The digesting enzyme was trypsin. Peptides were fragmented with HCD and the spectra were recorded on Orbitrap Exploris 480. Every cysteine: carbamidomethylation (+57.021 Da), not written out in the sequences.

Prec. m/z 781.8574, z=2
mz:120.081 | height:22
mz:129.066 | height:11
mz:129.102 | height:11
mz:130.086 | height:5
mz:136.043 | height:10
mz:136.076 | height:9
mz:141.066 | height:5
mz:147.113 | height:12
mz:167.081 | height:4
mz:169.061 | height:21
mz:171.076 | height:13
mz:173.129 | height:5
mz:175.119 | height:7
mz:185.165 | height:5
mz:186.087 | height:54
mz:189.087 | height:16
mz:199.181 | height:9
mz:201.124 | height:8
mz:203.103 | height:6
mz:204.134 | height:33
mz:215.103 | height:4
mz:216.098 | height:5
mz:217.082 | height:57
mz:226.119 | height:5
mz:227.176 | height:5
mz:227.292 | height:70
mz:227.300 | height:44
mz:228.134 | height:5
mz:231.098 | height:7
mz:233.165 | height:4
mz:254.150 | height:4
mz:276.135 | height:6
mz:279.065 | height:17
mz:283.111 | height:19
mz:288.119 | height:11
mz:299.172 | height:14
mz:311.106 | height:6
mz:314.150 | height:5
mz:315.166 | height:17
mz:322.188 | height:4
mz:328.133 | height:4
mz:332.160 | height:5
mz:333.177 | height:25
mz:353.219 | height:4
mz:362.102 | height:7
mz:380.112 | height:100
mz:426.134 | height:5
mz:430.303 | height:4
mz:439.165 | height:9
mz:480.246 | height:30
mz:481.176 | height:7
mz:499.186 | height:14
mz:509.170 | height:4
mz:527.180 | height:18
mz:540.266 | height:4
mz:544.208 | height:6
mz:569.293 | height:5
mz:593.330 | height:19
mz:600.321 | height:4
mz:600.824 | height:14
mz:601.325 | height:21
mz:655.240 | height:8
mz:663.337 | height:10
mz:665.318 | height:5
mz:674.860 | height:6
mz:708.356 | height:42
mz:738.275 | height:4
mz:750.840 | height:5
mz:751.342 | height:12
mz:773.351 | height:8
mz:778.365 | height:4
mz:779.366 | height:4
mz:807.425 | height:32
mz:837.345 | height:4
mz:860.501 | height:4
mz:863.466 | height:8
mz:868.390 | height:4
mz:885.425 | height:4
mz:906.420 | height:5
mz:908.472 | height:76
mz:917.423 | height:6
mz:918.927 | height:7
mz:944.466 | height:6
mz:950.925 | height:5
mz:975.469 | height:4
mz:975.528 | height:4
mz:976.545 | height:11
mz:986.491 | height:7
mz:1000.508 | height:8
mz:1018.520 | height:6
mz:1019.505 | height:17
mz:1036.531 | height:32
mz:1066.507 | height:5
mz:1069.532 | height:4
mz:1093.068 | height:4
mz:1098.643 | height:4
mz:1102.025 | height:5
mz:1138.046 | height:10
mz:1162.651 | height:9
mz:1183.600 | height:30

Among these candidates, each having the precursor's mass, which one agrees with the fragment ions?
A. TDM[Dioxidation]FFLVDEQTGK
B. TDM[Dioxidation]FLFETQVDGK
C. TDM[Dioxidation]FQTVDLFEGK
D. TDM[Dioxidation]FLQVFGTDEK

TDM[Dioxidation]FQTVDLFEGK, candidate C. Totals of matched b and y ions: 7 for A, 7 for B, 14 for C and 6 for D.

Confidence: 90%
Peak annotations: 147.11 y1, 204.13 y2, 333.18 y3, 480.25 y4, 593.33 y5, 708.36 y6, 807.43 y7, 908.47 y8, 1036.53 y9, 1183.60 y10, 217.08 b2, 380.11 b3, 527.18 b4, 655.24 b5, 129.10 y1-H2O, 130.09 y1-NH3, 315.17 y3-H2O, 1018.52 y9-H2O, 1019.51 y9-NH3, 362.10 b3-H2O, 509.17 b4-H2O, 738.28 b6-H2O, 837.35 b7-H2O, 189.09 a2, 499.19 a4, 173.13 internal TV-CO, 201.12 internal TV, 215.10 internal VD, 276.14 internal FQ, 279.07 internal DM[Dioxidation], 283.11 internal M[Dioxidation]F-CO, 311.11 internal M[Dioxidation]F, 426.13 internal DM[Dioxidation]F, 439.17 internal M[Dioxidation]FQ, 120.08 imm F